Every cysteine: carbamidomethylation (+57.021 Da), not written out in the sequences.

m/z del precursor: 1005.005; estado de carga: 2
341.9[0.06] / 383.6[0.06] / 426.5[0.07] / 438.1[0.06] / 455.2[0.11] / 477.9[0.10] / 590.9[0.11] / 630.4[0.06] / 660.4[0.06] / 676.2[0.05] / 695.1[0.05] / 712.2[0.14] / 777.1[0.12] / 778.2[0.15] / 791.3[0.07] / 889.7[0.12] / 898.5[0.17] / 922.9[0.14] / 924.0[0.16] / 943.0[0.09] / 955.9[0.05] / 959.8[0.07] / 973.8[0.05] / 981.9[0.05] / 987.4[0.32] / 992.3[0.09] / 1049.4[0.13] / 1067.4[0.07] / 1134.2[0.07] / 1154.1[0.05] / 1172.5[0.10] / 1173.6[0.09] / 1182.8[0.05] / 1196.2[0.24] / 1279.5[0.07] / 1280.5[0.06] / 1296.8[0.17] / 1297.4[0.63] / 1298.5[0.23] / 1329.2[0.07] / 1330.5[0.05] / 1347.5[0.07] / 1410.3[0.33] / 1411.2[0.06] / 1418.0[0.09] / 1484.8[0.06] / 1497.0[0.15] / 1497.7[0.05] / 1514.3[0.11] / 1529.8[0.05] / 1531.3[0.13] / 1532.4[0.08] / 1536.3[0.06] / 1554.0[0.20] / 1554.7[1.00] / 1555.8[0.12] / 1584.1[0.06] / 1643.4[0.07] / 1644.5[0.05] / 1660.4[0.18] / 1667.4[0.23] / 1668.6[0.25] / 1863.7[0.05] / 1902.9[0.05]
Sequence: VNQIGSLTET(fo)FEAIEMAK (prob. 0.85)
Chemical formula: C87H141N21O31S; Theoretical neutral mass: 2007.9823 Da; Share of listed intensity explained: 59%; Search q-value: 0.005; Organism: Trichococcus patagoniensis
Ion assignments:
341.9[0.06] (b3) / 383.6[0.06] (unknown) / 426.5[0.07] (unknown) / 438.1[0.06] (b4-NH3) / 455.2[0.11] (b4) / 477.9[0.10] (y4) / 590.9[0.11] (y5) / 630.4[0.06] (unknown) / 660.4[0.06] (unknown) / 676.2[0.05] (unknown) / 695.1[0.05] (b7-NH3) / 712.2[0.14] (b7) / 777.1[0.12] (unknown) / 778.2[0.15] (unknown) / 791.3[0.07] (y7) / 889.7[0.12] (unknown) / 898.5[0.17] (y16²⁺) / 922.9[0.14] (unknown) / 924.0[0.16] (b9-H2O) / 943.0[0.09] (unknown) / 955.9[0.05] (unknown) / 959.8[0.07] (unknown) / 973.8[0.05] (unknown) / 981.9[0.05] (unknown) / 987.4[0.32] (unknown) / 992.3[0.09] (unknown) / 1049.4[0.13] (unknown) / 1067.4[0.07] (y9) / 1134.2[0.07] (unknown) / 1154.1[0.05] (unknown) / 1172.5[0.10] (unknown) / 1173.6[0.09] (unknown) / 1182.8[0.05] (unknown) / 1196.2[0.24] (y10) / 1279.5[0.07] (unknown) / 1280.5[0.06] (unknown) / 1296.8[0.17] (unknown) / 1297.4[0.63] (y11) / 1298.5[0.23] (y11 13C) / 1329.2[0.07] (b12-H2O) / 1330.5[0.05] (b12-NH3) / 1347.5[0.07] (b12) / 1410.3[0.33] (y12) / 1411.2[0.06] (y12 13C) / 1418.0[0.09] (unknown) / 1484.8[0.06] (unknown) / 1497.0[0.15] (unknown) / 1497.7[0.05] (unknown) / 1514.3[0.11] (b14-NH3) / 1529.8[0.05] (unknown) / 1531.3[0.13] (b14) / 1532.4[0.08] (b14 13C) / 1536.3[0.06] (y14-H2O) / 1554.0[0.20] (unknown) / 1554.7[1.00] (y14) / 1555.8[0.12] (y14 13C) / 1584.1[0.06] (unknown) / 1643.4[0.07] (b15-NH3) / 1644.5[0.05] (b15-NH3 13C) / 1660.4[0.18] (b15) / 1667.4[0.23] (y15) / 1668.6[0.25] (unknown) / 1863.7[0.05] (unknown) / 1902.9[0.05] (unknown)

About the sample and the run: The material is from Trichococcus patagoniensis. Experimental condition: strain: DSM 18806T; material: cells; treatment: growth at 0 °C; extract: French press lysate, in-gel tryptic digest; fraction: gel slice c. Digested with trypsin. The measurements used LTQ Orbitrap as the mass spectrometer and CID for fragmentation. Fragment masses are of low resolution, good to about 0.5 m/z.